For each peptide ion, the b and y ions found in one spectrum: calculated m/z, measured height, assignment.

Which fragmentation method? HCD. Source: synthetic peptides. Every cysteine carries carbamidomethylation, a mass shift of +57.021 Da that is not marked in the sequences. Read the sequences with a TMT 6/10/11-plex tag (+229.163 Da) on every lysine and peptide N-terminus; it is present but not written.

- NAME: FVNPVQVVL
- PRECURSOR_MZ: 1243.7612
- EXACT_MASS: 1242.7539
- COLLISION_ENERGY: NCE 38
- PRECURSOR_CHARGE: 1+
# m/z;INTENSITY (%);assignment
231.170;2.0;y2
377.239;80.0;b1
476.307;45.0;b2
590.350;100.0;b3
687.403;24.0;b4
786.471;25.0;b5
914.530;31.0;b6
1013.598;7.0;b7
1112.667;2.0;b8

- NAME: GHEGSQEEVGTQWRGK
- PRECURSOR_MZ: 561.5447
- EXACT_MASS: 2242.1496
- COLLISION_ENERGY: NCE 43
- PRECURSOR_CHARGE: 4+
# m/z;INTENSITY (%);assignment
212.629;34.0;b2(2+)
277.150;36.0;b3(2+)
287.192;30.0;b1
305.661;72.0;b4(2+)
349.177;19.0;b5(2+)
376.276;39.0;y1
388.242;5.0;y4(2+)
413.206;18.0;b6(2+)
424.251;100.0;b2
433.297;37.0;y2
452.272;7.0;y5(2+)
477.728;17.0;b7(2+)
502.796;10.0;y6(2+)
531.306;68.0;y7(2+)
542.249;7.0;b8(2+)
553.293;25.0;b3
580.841;64.0;y8(2+)
610.315;18.0;b4
645.362;55.0;y9(2+)
697.347;18.0;b5
709.883;45.0;y10(2+)
773.912;5.0;y11(2+)
817.428;3.0;y12(2+)
845.939;4.0;y13(2+)

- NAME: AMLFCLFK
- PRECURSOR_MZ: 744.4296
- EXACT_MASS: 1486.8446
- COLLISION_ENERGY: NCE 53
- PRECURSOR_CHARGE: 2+
# m/z;INTENSITY (%);assignment
301.207;100.0;b1
376.276;13.0;y1
432.248;73.0;b2
523.344;8.0;y2
545.332;30.0;b3
636.428;2.0;y3
692.400;9.0;b4
796.459;1.0;y4
852.431;2.0;b5

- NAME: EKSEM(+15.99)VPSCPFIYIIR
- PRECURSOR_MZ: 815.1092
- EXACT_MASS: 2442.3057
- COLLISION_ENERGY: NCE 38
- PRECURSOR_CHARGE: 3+
# m/z;INTENSITY (%);assignment
175.119;30.0;y1
288.203;6.0;y2
358.739;6.0;b2(2+)
359.213;8.0;b1
401.287;6.0;y3
402.255;6.0;b3(2+)
461.281;5.0;y7(2+)
466.776;100.0;b4(2+)
540.294;55.0;b5(2+)
541.297;7.0;y8(2+)
564.350;18.0;y4
589.828;21.0;b6(2+)
633.339;6.0;y10(2+)
638.355;2.0;b7(2+)
677.434;13.0;y5
681.871;5.0;b8(2+)
761.886;15.0;b9(2+)
803.503;1.0;b3
824.503;9.0;y6
883.947;4.0;b11(2+)
921.556;48.0;y7
932.545;15.0;b4
940.489;2.0;b12(2+)
1079.581;4.0;b5
1081.586;11.0;y8
1168.618;14.0;y9
1178.649;2.0;b6
1265.671;54.0;y10
1364.740;5.0;y11

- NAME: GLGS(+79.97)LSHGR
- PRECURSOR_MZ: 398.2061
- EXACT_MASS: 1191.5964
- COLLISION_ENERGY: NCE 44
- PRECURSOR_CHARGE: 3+
# m/z;INTENSITY (%);assignment
175.119;95.0;y1
185.103;52.0;y3(2+)
228.619;8.0;y4(2+)
232.140;89.0;y2
287.192;100.0;b1
369.199;48.0;y3
400.276;74.0;b2
456.231;54.0;y4
457.297;74.0;b3
569.315;1.0;y5

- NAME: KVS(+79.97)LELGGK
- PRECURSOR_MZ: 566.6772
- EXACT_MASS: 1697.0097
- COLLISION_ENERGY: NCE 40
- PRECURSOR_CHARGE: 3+
# m/z;INTENSITY (%);assignment
294.218;42.0;b1(2+)
302.205;2.0;y4(2+)
343.752;28.0;b2(2+)
376.276;20.0;y1
427.251;1.0;b3(2+)
433.297;26.0;y2
490.319;100.0;y3
548.314;10.0;b5(2+)
587.428;12.0;b1
603.403;52.0;y4
604.856;1.0;b6(2+)
845.529;9.0;y6

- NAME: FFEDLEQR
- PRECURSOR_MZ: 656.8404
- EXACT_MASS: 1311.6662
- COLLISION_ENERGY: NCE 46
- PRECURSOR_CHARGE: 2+
# m/z;INTENSITY (%);assignment
175.119;68.0;y1
303.178;71.0;y2
377.239;47.0;b1
432.220;5.0;y3
524.307;23.0;b2
545.304;39.0;y4
653.350;24.0;b3
660.331;8.0;y5
768.377;100.0;b4
789.374;3.0;y6
881.461;5.0;b5
936.442;4.0;y7
1010.503;1.0;b6

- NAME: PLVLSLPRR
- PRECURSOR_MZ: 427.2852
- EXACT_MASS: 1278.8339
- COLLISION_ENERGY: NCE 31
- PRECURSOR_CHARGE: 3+
# m/z;INTENSITY (%);assignment
175.119;44.0;y1
214.640;22.0;y3(2+)
271.182;7.0;y4(2+)
314.698;9.0;y5(2+)
327.223;2.0;b1
331.220;2.0;y2
371.240;10.0;y6(2+)
420.774;6.0;y7(2+)
428.273;51.0;y3
440.307;66.0;b2
477.316;4.0;y8(2+)
539.375;100.0;b3
541.357;8.0;y4
553.368;17.0;b8(2+)
628.389;24.0;y5
652.460;28.0;b4
739.492;36.0;b5
741.473;15.0;y6
840.541;4.0;y7
852.576;4.0;b6
949.628;1.0;b7
953.625;3.0;y8

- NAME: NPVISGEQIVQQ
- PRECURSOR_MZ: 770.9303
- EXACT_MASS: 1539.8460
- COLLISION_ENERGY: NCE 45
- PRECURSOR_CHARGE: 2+
# m/z;INTENSITY (%);assignment
147.076;16.0;y1
275.135;4.0;y2
344.213;100.0;b1
441.266;31.0;b2
540.334;96.0;b3
653.418;47.0;b4
740.450;17.0;b5
797.472;16.0;b6
926.514;21.0;b7
1054.573;9.0;b8

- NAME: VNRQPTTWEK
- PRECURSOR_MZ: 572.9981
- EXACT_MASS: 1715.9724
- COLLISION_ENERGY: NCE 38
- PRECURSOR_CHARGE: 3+
# m/z;INTENSITY (%);assignment
300.195;60.0;b3(2+)
329.239;23.0;b1
364.224;32.0;b4(2+)
376.276;100.0;y1
412.751;6.0;b5(2+)
443.282;9.0;b2
463.274;13.0;b6(2+)
495.777;7.0;y6(2+)
505.318;74.0;y2
513.798;17.0;b7(2+)
599.383;26.0;b3
606.838;10.0;b8(2+)
671.359;37.0;b9(2+)
691.398;64.0;y3
694.878;18.0;y9(2+)
792.445;46.0;y4
893.493;15.0;y5
990.546;36.0;y6
1118.604;6.0;y7

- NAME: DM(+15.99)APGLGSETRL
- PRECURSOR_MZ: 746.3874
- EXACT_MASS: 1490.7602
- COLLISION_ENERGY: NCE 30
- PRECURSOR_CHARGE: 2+
# m/z;INTENSITY (%);assignment
345.197;60.0;b1
389.251;100.0;y3
563.270;20.0;b3
680.840;40.0;b11(2+)
929.505;40.0;y9
1103.524;20.0;b9

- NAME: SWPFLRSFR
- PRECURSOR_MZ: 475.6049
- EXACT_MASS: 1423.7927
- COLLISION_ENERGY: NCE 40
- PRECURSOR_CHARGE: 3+
# m/z;INTENSITY (%);assignment
175.119;48.0;y1
283.164;2.0;y4(2+)
317.202;44.0;b1
322.187;8.0;y2
339.706;4.0;y5(2+)
409.219;23.0;y3
413.240;1.0;y6(2+)
461.767;22.0;y7(2+)
503.282;100.0;b2
508.798;5.0;b6(2+)
552.314;3.0;b7(2+)
554.806;9.0;y8(2+)
600.334;2.0;b3
625.848;5.0;b8(2+)
678.405;2.0;y5
747.403;14.0;b4
825.473;2.0;y6
860.487;2.0;b5
922.526;8.0;y7

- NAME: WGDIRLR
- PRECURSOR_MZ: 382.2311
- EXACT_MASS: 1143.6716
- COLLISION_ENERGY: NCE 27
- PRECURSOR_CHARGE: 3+
# m/z;INTENSITY (%);assignment
175.119;2.0;y1
279.198;100.0;y4(2+)
288.203;2.0;y2
588.298;18.0;b3